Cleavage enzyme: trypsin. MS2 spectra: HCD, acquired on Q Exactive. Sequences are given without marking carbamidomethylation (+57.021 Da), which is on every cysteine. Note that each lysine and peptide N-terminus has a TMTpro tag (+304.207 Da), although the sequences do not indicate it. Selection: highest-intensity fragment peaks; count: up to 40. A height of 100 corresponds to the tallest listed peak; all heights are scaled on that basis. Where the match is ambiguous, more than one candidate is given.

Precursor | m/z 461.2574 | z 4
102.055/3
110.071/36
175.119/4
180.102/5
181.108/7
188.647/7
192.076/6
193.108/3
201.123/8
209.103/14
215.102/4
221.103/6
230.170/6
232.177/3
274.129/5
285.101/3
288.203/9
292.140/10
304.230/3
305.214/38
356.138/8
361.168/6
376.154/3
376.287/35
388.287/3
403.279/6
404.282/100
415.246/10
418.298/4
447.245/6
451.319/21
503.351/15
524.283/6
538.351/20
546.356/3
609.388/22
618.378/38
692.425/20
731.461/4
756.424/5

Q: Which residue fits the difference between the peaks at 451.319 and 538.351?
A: Taking the difference yields 87.032, in agreement with serine (S), residue mass 87.032.

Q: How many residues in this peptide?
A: It contains 11 residues.

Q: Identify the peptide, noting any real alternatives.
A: VVDLM[Oxidation]AHM[Oxidation]ASK
Estimated probability: 99%
Alternatives: none found

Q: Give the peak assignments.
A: 451.319 = y1; 538.351 = y2; 609.388 = y3; 756.424 = y4; 447.245 = y5^2; 404.282 = b1; 503.351 = b2; 618.378 = b3; 731.461 = b4; 692.425 = y4-CH4SO; 415.246 = y5-CH4SO^2; 376.287 = a1; 181.108 = internal-AH-CO; 209.103 = internal-AH; 215.102 = internal-VD; 285.101 = internal-HM[Oxidation]; 356.138 = internal-M[Oxidation]AH; 376.154 = internal-DLM[Oxidation]; 110.071 = immonium H; 305.214 = cleaved tag

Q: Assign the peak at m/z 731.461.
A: For m/z 731.461, the assignment is b4: the first 4 residues (VVDL), charge 1+.

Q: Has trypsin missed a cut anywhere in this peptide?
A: The peptide contains none.

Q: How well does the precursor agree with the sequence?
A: m/z calculated: 461.2582. Resulting error: -1.7 ppm.